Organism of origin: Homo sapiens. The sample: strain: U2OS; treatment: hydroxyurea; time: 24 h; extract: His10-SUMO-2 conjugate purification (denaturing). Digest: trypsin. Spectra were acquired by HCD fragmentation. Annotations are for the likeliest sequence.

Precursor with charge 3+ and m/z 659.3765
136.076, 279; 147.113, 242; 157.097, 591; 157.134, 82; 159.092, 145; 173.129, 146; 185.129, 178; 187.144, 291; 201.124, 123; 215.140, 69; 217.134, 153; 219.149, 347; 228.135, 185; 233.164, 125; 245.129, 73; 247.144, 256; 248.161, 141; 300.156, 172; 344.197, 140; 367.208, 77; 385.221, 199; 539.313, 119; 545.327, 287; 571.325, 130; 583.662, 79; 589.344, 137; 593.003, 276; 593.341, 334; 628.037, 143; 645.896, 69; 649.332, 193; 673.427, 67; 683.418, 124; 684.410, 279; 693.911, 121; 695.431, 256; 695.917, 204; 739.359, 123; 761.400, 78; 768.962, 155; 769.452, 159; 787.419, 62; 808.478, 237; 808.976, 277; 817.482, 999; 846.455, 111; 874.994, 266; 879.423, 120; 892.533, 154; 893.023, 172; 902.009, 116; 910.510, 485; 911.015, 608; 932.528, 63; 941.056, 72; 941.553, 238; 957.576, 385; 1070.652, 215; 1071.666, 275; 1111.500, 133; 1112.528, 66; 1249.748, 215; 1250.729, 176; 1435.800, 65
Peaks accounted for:
  147.113 y1
  157.097 b1
  228.135 b2
  248.161 y2
  344.197 internal PFV
  367.208 y3-H2O
  385.221 y3
  545.327 y14+++
  571.325 y5
  583.662 y15+++
  589.344 y10++
  645.896 y11++
  684.410 y6
  695.431 y12++
  768.962 y13++
  808.478 y14-H2O++
  808.976 y14-NH3++
  817.482 y14++
  874.994 y15++
  902.009 y16-NH3++
  910.510 y16++
  911.015 y16++ iso1
Suggested sequence: (carb)-IADPFVLSRHILSVHTK (0.99)
Modifications: carbamylation on the N-terminus
Formula: C90H146N26O24
Calculated mass: 1975.1003 Da
Precursor error: +3.7 ppm
Neutral mass: 1975.108 Da
Residues the ladder does not order: S8-I11, S13-V14